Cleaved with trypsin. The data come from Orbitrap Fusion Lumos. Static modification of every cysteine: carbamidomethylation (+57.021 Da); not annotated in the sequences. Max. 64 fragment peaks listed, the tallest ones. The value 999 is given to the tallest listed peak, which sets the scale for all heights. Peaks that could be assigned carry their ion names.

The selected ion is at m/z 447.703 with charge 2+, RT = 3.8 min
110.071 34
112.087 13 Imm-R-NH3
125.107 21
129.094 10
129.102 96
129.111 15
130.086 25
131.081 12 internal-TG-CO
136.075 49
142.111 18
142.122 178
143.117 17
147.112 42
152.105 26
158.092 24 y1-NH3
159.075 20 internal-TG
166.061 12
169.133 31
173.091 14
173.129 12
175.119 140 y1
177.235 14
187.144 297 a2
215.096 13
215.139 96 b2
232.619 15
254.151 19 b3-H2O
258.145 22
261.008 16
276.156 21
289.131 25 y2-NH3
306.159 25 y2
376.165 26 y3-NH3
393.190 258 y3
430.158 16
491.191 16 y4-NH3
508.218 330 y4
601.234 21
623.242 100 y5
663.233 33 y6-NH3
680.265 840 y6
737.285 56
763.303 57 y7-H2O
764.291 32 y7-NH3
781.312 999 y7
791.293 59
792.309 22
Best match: ITGDDSMR
Est. probability: 99%
Molecular formula: C34H59N11O15S | Monoisotopic mass: 893.3913 Da | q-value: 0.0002